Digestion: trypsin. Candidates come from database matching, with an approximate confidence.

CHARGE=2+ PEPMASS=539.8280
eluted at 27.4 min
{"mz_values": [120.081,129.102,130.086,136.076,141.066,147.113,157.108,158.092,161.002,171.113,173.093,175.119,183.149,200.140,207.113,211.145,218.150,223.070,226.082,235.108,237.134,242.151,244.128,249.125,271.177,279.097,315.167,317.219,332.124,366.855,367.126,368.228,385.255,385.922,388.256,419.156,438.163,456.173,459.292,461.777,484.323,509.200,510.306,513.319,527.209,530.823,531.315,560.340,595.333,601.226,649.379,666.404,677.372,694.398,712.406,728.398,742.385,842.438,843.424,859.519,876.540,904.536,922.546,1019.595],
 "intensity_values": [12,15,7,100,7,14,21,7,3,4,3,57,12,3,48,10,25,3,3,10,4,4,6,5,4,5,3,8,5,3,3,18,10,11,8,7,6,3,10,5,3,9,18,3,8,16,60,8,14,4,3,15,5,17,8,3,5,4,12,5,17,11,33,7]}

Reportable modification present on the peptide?
No reportable modification.

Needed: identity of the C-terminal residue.
Arginine (R)

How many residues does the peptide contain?
It contains 9 residues.

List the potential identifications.
RPINNVPLR, probability 0.99

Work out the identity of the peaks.
157.108 (y1-H2O), 158.092 (y1-NH3), 175.119 (y1), 237.134 (b2-NH3), 271.177 (y2-NH3), 368.228 (y3-NH3), 385.255 (y3), 461.777 (y8++), 484.323 (y4), 530.823 (prec-H2O++), 531.315 (prec-NH3++), 595.333 (b5), 666.404 (a6), 677.372 (b6-NH3), 694.398 (b6), 712.406 (y6), 876.540 (a8), 904.536 (b8), 922.546 (y8)

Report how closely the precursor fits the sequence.
From the calculated m/z, 539.8276, an error of +0.7 ppm follows.

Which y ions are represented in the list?
y1, y3, y4, y6 and y8.

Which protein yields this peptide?
ubiquitinyl hydrolase 1 (PTSG_09392, F2UMH7, Salpingoeca rosetta), residues 1042 to 1050.